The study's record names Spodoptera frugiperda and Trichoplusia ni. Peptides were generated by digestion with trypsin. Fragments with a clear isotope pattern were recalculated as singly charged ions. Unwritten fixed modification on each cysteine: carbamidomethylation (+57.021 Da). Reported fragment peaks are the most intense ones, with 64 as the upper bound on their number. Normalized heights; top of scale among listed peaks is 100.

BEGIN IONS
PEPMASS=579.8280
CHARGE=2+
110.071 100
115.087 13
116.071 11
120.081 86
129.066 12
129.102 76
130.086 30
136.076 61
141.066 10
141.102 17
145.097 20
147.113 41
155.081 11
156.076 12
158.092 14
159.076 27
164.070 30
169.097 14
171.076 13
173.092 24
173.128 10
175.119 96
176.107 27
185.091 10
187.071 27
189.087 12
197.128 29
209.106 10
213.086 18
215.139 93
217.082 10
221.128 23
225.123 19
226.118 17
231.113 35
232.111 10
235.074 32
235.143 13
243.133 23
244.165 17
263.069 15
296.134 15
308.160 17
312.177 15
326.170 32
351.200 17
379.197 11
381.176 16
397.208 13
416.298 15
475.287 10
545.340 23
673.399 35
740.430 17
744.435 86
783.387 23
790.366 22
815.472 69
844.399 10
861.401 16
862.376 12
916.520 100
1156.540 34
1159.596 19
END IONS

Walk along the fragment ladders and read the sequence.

Precursor: m/z 579.8280; charge: 2+; neutral mass: 1157.641 Da.

Stepping through the y ions from the C-terminus, beginning from water plus a proton (19.018):
y1 175.119: +156.101 = R
y3 416.298: +241.179 = a gap that could be K + L/I
y4 545.340: +129.042 = E
y5 673.399: +128.059 = Q
y6 744.435: +71.036 = A
y7 815.472: +71.037 = A
y8 916.520: +101.048 = T
What is left from the last y ion to MH+: 242.13 = a gap that could be E + L/I, or K + N

Sequence with mass gaps: [gap 242.13]TAAQE[gap 241.179]R.

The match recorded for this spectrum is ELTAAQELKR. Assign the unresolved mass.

EL accounts for the 242.13 gap (calc. 242.127).
LK accounts for the 241.179 gap (calc. 241.179).
Calculated mass 1157.640 Da; observed 1157.641 Da.

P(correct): 99%
Fragment ions: 158.092 [y1-NH3]; 175.119 [y1]; 215.139 [a2]; 225.123 [b2-H2O]; 243.133 [b2]; 326.170 [b3-H2O]; 397.208 [b4-H2O]; 416.298 [y3]; 545.340 [y4]; 673.399 [y5]; 744.435 [y6]; 815.472 [y7]; 916.520 [y8]